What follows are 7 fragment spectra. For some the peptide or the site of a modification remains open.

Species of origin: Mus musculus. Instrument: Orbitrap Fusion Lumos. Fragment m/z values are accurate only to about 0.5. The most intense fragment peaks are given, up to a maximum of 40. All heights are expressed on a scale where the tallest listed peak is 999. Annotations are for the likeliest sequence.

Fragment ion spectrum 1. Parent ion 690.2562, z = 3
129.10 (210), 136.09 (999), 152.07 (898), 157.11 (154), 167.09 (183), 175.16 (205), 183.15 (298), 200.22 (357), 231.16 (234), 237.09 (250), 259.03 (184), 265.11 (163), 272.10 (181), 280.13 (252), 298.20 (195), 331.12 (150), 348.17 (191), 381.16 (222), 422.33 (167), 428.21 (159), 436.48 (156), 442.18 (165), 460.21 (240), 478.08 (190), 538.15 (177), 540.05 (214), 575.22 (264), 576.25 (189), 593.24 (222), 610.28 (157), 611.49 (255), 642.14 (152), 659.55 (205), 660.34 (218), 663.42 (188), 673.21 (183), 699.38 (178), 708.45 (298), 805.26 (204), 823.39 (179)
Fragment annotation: nothing assigned
Assignment: unassigned

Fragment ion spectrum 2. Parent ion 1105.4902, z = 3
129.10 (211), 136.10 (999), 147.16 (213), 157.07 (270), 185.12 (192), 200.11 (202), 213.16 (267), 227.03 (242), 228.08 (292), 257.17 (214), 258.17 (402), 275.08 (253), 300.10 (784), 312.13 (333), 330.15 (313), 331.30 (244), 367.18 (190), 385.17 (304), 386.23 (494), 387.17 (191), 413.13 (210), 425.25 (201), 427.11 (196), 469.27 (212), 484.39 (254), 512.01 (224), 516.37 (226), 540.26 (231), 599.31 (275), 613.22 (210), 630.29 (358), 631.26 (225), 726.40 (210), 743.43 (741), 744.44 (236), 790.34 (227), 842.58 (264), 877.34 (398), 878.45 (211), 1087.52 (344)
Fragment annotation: nothing assigned
Assignment: no confident match

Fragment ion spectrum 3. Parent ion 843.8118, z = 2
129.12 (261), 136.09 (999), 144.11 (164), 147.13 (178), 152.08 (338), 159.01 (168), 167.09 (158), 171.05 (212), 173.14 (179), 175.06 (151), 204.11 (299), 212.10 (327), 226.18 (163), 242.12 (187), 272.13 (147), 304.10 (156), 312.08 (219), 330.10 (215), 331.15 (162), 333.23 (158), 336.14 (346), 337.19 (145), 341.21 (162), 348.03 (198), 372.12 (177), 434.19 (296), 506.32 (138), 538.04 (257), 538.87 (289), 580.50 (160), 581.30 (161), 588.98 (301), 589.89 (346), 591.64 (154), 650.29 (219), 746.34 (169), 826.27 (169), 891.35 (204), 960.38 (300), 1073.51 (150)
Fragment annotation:
y_1 +K: 147.13
y_2 +G: 204.11
y_3 +E: 333.23
y_4 +T: 434.19
y_6 +SE: 650.29
y_10++: 538.87
b_2 +AS: 159.01
b_4 +AT: 331.15
y_1-H2O: 129.12
y_9-H3PO4: 891.35
b_3-H2O: 212.10
Assignment: ASATS(ph)LSGS(ph)DSETEGK [low, 45%] / ASATSLS(ph)GS(ph)DSETEGK [very low, 15%] / ASATS(ph)LS(ph)GSDSETEGK [very low, 10%] / ASAT(ph)SLSGS(ph)DSETEGK [very low, 5%] / none of these [very low, 25%]
The fragments leave the site open.

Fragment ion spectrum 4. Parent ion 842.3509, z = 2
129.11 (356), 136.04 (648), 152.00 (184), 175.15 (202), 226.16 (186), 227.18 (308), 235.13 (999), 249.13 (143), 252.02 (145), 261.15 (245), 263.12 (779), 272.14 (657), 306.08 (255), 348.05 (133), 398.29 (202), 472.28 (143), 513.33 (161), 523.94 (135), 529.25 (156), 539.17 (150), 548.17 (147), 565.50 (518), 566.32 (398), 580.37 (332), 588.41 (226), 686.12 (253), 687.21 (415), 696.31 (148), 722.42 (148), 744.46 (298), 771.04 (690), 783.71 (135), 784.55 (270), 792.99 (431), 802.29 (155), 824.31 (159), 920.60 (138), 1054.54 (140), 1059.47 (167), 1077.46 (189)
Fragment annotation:
y_2 +NK: 261.15
y_3 +H: 398.29
y_9: 1054.54
b_2 +VY: 263.12
y_1-H2O: 129.11
y_5-H2O: 548.17
y_7-H3PO4: 722.42
y_7-H2O: 802.29
a_2: 235.13
a_3: 348.05
imm Y: 136.04
Assignment: VYISS(ph)PHSS(ph)PAHNK [moderate, 70%] / VYIS(ph)SPHSS(ph)PAHNK [very low, 20%] / VYISS(ph)PHS(ph)SPAHNK [very low, 5%]
The fragments leave the site open.

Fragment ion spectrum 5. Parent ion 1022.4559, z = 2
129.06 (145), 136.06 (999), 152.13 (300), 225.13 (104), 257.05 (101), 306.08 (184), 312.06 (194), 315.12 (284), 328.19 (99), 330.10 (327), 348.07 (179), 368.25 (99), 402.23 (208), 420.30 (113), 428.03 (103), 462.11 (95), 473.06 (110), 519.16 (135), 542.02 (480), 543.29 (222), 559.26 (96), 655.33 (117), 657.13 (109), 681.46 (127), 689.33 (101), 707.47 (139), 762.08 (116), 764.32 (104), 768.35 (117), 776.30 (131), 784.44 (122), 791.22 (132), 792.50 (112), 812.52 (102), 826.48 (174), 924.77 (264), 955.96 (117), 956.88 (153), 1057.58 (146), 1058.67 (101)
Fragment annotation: nothing assigned
Assignment: unidentified

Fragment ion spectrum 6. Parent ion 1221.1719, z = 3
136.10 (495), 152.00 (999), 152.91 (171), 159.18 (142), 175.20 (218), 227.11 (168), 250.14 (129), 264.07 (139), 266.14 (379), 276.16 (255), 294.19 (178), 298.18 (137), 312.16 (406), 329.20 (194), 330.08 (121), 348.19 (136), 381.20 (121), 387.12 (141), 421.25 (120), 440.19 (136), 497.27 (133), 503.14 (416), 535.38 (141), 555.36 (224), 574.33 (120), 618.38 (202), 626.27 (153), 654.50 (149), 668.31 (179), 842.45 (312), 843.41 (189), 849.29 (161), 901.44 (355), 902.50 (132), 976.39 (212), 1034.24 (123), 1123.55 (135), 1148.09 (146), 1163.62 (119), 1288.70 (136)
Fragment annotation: nothing assigned
Assignment: unidentified

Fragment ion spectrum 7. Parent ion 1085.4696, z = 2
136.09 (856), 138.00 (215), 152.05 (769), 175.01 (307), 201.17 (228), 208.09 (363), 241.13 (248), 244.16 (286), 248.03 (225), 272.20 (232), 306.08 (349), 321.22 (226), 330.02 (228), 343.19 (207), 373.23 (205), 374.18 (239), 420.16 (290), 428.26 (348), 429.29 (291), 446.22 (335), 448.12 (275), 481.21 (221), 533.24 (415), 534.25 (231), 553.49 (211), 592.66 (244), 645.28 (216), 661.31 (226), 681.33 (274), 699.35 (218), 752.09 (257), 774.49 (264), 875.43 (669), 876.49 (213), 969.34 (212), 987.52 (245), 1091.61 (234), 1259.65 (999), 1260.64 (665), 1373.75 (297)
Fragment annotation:
y_1 +R: 175.01
y_4 +PSS: 446.22
y_5 +S: 533.24
y_6 +Q: 661.31
y_7 +L: 774.49
y_8 +T: 875.43
y_10 +SE: 1091.61
y_12 +PA: 1259.65
y_13 +N: 1373.75
b_2 +EA: 201.17
y_2-H2O: 244.16
y_4-H2O: 428.26
y_9-NH3: 987.52
b_8-H3PO4: 699.35
y_8 13C: 876.49
y_12 13C: 1260.64
Assignment: EASS(ph)PSSANPASETLQSPSSR [low, 50%] / EASSPS(ph)SANPASETLQSPSSR [very low, 15%] / EAS(ph)SPSSANPASETLQSPSSR [very low, 15%] / EASSPSS(ph)ANPASETLQSPSSR [very low, 15%]
The fragments leave the site open.